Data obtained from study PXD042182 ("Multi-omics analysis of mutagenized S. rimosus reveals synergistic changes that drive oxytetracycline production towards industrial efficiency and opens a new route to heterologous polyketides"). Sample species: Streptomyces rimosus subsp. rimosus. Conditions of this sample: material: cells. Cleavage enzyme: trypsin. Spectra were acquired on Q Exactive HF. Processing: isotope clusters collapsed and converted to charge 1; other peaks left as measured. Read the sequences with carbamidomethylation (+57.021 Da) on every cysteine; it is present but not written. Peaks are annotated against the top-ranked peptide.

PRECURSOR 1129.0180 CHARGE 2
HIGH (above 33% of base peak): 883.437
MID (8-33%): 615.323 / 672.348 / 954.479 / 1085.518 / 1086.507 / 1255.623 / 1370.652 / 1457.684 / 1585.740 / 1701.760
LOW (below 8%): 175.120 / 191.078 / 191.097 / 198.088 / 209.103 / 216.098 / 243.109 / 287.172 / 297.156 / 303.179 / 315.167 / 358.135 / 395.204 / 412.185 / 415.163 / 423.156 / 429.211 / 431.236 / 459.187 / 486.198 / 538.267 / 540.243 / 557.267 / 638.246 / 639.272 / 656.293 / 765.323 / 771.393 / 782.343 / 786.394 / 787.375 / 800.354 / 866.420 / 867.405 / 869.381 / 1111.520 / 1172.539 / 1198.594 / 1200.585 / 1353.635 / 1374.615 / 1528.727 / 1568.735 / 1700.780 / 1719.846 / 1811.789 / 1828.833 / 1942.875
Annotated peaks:
- 175.120: y1 +R
- 303.179: y2 +Q
- 431.236: y3 +Q
- 615.323: y5 +PS
- 672.348: y6 +G
- 786.394: y7 +N
- 883.437: y8 +P
- 954.479: y9 +A
- 1085.518: y10 +M
- 1198.594: y11 +L
- 1255.623: y12 +G
- 1370.652: y13 +N[Deamidated]
- 1457.684: y14 +S
- 1528.727: y15 +A
- 1585.740: y16 +G
- 1700.780: y17 +D
- 1828.833: y18 +Q
- 1942.875: y19 +N
- 216.098: b3 +GSA
- 315.167: b4 +V
- 429.211: b5 +N
- 557.267: b6 +Q
- 800.354: b9 +DGA
- 1374.615: b15
- 866.420: y8-NH3
- 1353.635: y13-NH3
- 1568.735: y16-NH3
- 1811.789: y18-NH3
- 198.088: b3-H2O
- 297.156: b4-H2O
- 412.185: b5-NH3
- 540.243: b6-NH3
- 782.343: b9-H2O
- 869.381: b10-H2O
- 287.172: a4
- 243.109: int(NQ)
- 358.135: int(NQD)
Putative peptide: GSAVNQDGASN[Deamidated]GLMAPNGPSQQR
Assignment confidence: 99%
Formula: C89H145N31O36S
Monoisotopic mass: 2256.0189 Da
Mass error: +1.1 ppm
Intensity explained: 88%
Bond coverage: 19 of 22
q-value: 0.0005
From protein: Phenolphthiocerol synthesis polyketide synthase type I Pks15/1 (SRIMR7_01755, A0ABY3YSW9)
Position in protein: 293-315
Protein's organism: Streptomyces rimosus
Measured neutral mass: 2256.021 Da
Stretches of unproven order: G1-A3, P19-S20